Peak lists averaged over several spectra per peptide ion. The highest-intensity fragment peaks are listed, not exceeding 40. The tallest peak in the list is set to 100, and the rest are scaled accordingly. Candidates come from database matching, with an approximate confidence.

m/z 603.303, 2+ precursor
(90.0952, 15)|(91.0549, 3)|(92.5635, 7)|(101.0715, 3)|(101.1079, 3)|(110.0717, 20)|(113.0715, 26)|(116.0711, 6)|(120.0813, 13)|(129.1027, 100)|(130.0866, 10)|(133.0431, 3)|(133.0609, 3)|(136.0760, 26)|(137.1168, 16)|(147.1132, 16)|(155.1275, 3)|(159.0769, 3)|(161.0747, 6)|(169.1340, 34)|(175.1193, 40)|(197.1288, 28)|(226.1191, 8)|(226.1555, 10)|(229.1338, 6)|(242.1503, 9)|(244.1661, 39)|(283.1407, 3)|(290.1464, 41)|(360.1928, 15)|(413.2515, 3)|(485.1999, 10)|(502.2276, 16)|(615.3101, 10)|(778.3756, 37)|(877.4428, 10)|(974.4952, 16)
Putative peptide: KCPVYLPDDR
Estimated confidence: confident
PTMs: none; Monoisotopic mass: 1204.5910 Da; Bond coverage: 7 of 9; Protein's organism: Escherichia coli
Ions assigned:
175.12  y1
290.15  y2
502.23  y4
615.31  y5
778.38  y6
877.44  y7
974.50  y8
485.20  y4-NH3
101.11  a1
360.19  internal PVY
136.08  imm(Y)

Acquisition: organism=Escherichia coli. Fragmentation method: HCD.